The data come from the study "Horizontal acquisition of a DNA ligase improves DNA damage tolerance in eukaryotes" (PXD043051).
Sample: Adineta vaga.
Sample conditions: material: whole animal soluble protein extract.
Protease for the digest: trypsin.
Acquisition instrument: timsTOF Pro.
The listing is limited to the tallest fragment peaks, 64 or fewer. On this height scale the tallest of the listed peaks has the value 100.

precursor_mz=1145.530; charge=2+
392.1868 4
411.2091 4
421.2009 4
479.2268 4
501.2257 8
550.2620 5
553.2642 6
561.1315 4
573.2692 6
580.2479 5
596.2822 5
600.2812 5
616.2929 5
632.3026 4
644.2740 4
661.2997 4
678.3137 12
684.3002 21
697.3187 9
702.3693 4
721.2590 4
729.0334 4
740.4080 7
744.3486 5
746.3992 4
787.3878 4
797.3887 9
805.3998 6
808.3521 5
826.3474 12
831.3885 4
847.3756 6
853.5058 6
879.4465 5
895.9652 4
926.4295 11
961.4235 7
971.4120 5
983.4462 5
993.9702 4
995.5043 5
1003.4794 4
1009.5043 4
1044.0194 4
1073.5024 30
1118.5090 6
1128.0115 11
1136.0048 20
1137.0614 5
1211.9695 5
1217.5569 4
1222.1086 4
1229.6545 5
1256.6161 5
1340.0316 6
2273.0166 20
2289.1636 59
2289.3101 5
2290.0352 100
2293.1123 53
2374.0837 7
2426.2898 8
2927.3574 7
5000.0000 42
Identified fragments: b5-H2O = 550.2620, y5 = 684.3002, b6 = 697.3187, y6 = 797.3887, b7-H2O = 808.3521, b7 = 826.3474, y7 = 926.4295, b8-H2O = 971.4120, y8 = 1073.5024, b10 = 1217.5569, precursor = 2290.0352
Candidate: FAFTTEEYDIFEIC(+57.02)FETK
Confidence in the match: 90%
Elemental formula: C107H148N20O34S | Monoisotopic mass: 2289.0188 Da | Share of listed intensity explained: 32% | Backbone bonds with an ion: 6 of 17 | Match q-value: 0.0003 | Protein: GOLD domain-containing protein (XAT740_LOCUS3109, A0A813T149) | Order taken from the database: F1-E6, Y8-I10, C14-K18